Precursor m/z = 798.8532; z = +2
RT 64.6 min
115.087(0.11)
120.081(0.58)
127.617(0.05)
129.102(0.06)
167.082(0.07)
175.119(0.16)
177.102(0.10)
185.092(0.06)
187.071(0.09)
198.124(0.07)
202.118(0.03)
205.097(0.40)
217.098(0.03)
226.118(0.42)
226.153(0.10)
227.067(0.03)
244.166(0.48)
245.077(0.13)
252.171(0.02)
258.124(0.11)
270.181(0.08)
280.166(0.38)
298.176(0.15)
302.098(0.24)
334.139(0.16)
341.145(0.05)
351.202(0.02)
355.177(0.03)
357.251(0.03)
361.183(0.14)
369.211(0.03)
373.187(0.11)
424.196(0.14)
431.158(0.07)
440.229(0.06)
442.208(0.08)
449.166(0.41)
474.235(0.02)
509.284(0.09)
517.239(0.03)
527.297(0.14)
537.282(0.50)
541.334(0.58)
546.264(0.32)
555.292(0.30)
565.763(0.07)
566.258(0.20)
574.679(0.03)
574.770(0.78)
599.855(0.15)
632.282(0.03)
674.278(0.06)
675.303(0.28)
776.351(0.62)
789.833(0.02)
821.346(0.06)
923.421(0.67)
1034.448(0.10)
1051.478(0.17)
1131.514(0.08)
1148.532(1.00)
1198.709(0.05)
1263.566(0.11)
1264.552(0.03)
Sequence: FGEDPQFTEGQGER [99%]
Elemental formula: C68H97N19O26
Calculated monoisotopic mass: 1595.6852 Da
Explained intensity: 66%
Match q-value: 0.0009
Measured neutral mass: 1595.692 Da
Specificity: one end was not made by the enzyme
Stretches of unproven order: F1-G2, G10-Q11, G12-E13
Fragment annotation:
115.087(0.11) = unassigned
120.081(0.58) = F immonium
127.617(0.05) = unassigned
129.102(0.06) = unassigned
167.082(0.07) = unassigned
175.119(0.16) = y1
177.102(0.10) = a2
185.092(0.06) = unassigned
187.071(0.09) = int GE
198.124(0.07) = int PQ-CO
202.118(0.03) = unassigned
205.097(0.40) = b2
217.098(0.03) = unassigned
226.118(0.42) = int PQ
226.153(0.10) = unassigned
227.067(0.03) = int ED-H2O
244.166(0.48) = unassigned
245.077(0.13) = int ED
252.171(0.02) = unassigned
258.124(0.11) = unassigned
270.181(0.08) = unassigned
280.166(0.38) = unassigned
298.176(0.15) = unassigned
302.098(0.24) = int GED
334.139(0.16) = b3
341.145(0.05) = int DPQ
351.202(0.02) = unassigned
355.177(0.03) = unassigned
357.251(0.03) = unassigned
361.183(0.14) = y3
369.211(0.03) = unassigned
373.187(0.11) = int PQF
424.196(0.14) = unassigned
431.158(0.07) = b4-H2O
440.229(0.06) = unassigned
442.208(0.08) = unassigned
449.166(0.41) = b4
474.235(0.02) = int PQFT
509.284(0.09) = unassigned
517.239(0.03) = y9-H2O++
527.297(0.14) = unassigned
537.282(0.50) = unassigned
541.334(0.58) = unassigned
546.264(0.32) = y5
555.292(0.30) = unassigned
565.763(0.07) = y10-H2O++
566.258(0.20) = y10-NH3++
574.679(0.03) = unassigned
574.770(0.78) = y10++
599.855(0.15) = unassigned
632.282(0.03) = y11++
674.278(0.06) = b6
675.303(0.28) = y6
776.351(0.62) = y7
789.833(0.02) = unassigned
821.346(0.06) = b7
923.421(0.67) = y8
1034.448(0.10) = y9-NH3
1051.478(0.17) = y9
1131.514(0.08) = y10-NH3
1148.532(1.00) = y10
1198.709(0.05) = unassigned
1263.566(0.11) = y11
1264.552(0.03) = unassigned

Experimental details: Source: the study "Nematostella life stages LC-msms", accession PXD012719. This one is from Nematostella vectensis. Digest: trypsin. Tandem mass spectra were obtained on Q Exactive by means of HCD fragmentation.